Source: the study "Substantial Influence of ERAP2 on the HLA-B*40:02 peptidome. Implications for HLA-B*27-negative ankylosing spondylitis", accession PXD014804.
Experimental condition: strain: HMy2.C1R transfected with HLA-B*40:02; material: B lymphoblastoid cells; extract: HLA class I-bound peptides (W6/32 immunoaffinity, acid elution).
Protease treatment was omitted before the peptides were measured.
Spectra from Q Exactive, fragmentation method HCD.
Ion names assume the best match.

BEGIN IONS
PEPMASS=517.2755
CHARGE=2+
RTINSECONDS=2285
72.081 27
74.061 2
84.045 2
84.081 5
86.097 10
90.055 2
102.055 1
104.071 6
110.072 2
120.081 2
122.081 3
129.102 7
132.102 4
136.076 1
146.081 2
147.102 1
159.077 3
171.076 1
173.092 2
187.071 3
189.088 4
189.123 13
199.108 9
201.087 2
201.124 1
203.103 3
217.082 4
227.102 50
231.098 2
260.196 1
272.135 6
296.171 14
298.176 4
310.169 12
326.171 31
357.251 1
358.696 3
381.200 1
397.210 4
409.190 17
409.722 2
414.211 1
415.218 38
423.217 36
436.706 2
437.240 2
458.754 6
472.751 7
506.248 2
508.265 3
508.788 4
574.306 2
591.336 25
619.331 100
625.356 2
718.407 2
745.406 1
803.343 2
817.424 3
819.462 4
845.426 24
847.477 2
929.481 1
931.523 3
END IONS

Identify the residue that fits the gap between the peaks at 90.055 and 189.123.
They sit 99.068 apart, and that matches valine (V) (residue mass 99.068).

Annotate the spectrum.
| m/z | ion |
|---|---|
| 90.06 | y1 |
| 189.12 | y2 |
| 415.22 | y4 |
| 625.36 | y6 |
| 272.14 | b2 |
| 409.19 | b3 |
| 506.25 | b4 |
| 619.33 | b5 |
| 310.17 | b5++ |
| 358.70 | b6++ |
| 845.43 | b7 |
| 423.22 | b7++ |
| 472.75 | b8++ |
| 397.21 | y4-H2O |
| 414.21 | b7-H2O++ |
| 381.20 | a3 |
| 591.34 | a5 |
| 508.27 | p-H2O++ |
| 199.11 | internal PE-CO |
| 227.10 | internal PE |
| 326.17 | internal PEV |
| 437.24 | internal PLPE |
| 72.08 | immonium V |
| 84.05 | immonium E-H2O |
| 86.10 | immonium L/I |
| 102.06 | immonium E |
| 110.07 | immonium H |

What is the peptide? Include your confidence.
#1 RDHPLPEVA | 0.99